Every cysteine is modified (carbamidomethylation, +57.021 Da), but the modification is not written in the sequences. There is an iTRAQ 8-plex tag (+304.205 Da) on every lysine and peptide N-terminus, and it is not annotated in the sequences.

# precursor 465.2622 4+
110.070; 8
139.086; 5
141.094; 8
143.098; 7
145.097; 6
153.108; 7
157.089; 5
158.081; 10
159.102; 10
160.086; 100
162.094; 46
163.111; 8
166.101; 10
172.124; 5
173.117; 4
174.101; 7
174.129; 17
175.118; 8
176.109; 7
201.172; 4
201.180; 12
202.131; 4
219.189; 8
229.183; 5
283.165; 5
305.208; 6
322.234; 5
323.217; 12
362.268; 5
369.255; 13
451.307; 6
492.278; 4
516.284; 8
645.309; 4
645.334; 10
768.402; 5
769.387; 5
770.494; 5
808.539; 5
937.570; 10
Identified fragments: y1 +R at 175.118, y4 +QNV at 516.284, y5 +E at 645.334, b1 2+ +K at 369.255, b2 +A at 808.539, b3 +E at 937.570, tag ion at 305.208
Candidates, best first:
#1 KAEFEEQNVR, 0.90
Modified residues: only the fixed ones; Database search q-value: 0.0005; From protein: CGG triplet repeat-binding protein 1 (Cggbp1, Q8BHG9); Location: 71-80; Observed mass: 1857.020 Da; Order not shown by the fragments: F4-E5, Q7-V9

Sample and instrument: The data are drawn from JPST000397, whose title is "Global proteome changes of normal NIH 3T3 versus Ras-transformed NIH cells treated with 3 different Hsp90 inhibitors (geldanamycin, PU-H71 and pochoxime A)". Species of origin: Mus musculus. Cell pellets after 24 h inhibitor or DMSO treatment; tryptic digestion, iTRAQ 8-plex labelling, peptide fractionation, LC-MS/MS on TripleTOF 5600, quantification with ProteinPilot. Conditions of this sample: material: cultured fibroblast cells; time: 24 h treatment; medium: DMEM with 10% fetal bovine serum; mixed in run: normal NIH-3T3 and Ras-transformed NIH-3T3 cells treated with vehicle (DMSO), geldanamycin, PU-H71 or pochoxime A. Protein digestion was performed with trypsin. Which instrument? TripleTOF 5600.